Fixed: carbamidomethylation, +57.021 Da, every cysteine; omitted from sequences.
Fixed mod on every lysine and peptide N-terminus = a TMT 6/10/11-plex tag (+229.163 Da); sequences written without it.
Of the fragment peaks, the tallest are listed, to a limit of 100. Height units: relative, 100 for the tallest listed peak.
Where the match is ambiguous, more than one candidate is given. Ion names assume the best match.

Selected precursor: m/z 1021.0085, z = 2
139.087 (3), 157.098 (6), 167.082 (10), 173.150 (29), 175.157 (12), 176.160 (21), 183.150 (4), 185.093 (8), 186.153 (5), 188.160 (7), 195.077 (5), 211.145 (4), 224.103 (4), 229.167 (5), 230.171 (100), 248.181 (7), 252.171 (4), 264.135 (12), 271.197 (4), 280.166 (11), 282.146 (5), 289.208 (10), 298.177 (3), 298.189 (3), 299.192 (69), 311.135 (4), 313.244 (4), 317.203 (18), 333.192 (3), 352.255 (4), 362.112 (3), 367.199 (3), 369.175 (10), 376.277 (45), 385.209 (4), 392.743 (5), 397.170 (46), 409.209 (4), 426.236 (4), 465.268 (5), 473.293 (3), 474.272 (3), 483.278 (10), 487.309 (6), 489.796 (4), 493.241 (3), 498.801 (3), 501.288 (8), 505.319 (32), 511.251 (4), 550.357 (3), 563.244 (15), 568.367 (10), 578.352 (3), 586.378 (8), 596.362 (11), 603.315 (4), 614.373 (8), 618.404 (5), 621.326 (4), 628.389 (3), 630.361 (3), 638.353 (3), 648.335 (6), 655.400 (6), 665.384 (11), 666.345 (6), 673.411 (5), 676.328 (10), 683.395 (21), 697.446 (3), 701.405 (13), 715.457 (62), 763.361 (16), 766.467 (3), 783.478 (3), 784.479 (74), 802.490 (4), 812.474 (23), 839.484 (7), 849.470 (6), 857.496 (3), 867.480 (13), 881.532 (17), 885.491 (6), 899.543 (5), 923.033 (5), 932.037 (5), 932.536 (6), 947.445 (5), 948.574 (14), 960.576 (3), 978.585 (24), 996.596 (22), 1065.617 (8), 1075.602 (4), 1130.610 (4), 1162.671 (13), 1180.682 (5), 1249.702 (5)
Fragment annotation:
376.277: y1
505.319: y2
618.404: y3
715.457: y4
802.490: y5
899.543: y6
996.596: y7
498.801: y7 2+
397.170: b1
487.309: y2-H2O
697.446: y4-H2O
784.479: y5-H2O
881.532: y6-H2O
978.585: y7-H2O
489.796: y7-H2O 2+
1065.617: y8-H3PO4
1162.671: y9-H3PO4
1249.702: y10-H3PO4
483.278: b3-H3PO4
563.244: b3-H2O
596.362: b4-H3PO4
676.328: b4-H2O
683.395: b5-H3PO4
763.361: b5-H2O
947.445: b7-H3PO4
369.175: a1
157.098: int. PS-CO
167.082: int. PS-H2O
183.150: int. PI-CO
185.093: int. PS
211.145: int. PI
264.135: int. PPS-H2O
280.166: int. PSL-H2O
282.146: int. PPS
298.177: int. PSL
362.112: int. PS[+79.9663]P
385.209: int. PSLS
621.326: int. PPSPIE
230.171: intact tag
Leading candidate: S[+79.9663]PSLSPS[+79.9663]PPSPIEK
Confidence: more likely than not, 70%
Also possible: S[+79.9663]PSLSPSPPS[+79.9663]PIEK (less likely, 15%); S[+79.9663]PSLS[+79.9663]PSPPSPIEK (less likely, 10%)
Protein match: Microtubule-associated protein 1B (Map1b, P14873)
Protein's organism: Mus musculus
Precursor neutral mass: 2040.002 Da

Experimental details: Species: Mus musculus. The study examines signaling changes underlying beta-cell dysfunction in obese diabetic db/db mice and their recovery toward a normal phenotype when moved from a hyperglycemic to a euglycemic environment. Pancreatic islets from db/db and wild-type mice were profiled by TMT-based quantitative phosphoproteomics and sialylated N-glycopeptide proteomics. Recorded for this sample: strain: C57BL/6J; material: pancreatic islets.